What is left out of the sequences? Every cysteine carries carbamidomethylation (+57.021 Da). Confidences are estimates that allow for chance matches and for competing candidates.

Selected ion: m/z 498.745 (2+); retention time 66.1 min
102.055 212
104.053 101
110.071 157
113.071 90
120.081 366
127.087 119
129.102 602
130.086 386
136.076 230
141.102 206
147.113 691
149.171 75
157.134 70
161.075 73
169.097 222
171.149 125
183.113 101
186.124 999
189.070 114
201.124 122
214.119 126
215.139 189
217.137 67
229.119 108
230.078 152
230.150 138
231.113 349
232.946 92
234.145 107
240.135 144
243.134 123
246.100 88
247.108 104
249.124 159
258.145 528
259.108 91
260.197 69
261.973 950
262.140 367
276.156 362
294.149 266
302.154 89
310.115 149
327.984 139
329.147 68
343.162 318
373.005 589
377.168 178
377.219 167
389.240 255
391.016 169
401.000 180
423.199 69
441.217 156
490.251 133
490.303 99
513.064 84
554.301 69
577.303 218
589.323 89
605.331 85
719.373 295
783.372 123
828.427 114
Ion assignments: 147.113 y1 +K | 294.149 y2 +M[+15.9949] | 441.217 y3 +F | 554.301 y4 +L | 783.372 y6 +ND | 214.119 b2 +NV | 129.102 y1-H2O | 130.086 y1-NH3 | 230.150 y2-CH4SO | 377.219 y3-CH4SO | 490.303 y4-CH4SO | 605.331 y5-CH4SO | 719.373 y6-CH4SO | 186.124 a2 | 329.147 VND internal | 343.162 NDL internal | 104.053 imm(M) | 120.081 imm(F)
Candidates, best first:
  NVNDLFM[+15.9949]K, confident
Modified residues: oxidation on M7 | Chemical formula: C43H69N11O14S | Monoisotopic mass: 995.4746 Da | Share of listed intensity explained: 38% | Cleavages seen: 5 of 7 | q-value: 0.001 | Measured neutral mass: 995.475 Da

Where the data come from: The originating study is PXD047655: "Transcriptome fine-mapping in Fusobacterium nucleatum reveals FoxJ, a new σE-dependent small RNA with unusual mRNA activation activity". The analysed material came from Fusobacterium nucleatum subsp. nucleatum ATCC 23726. Recorded for this sample: strain: ATCC 23726; material: cells; genome: NZ_CP028109.1. The proteins underwent trypsin digestion. MS2 spectra: HCD, acquired on Orbitrap Fusion.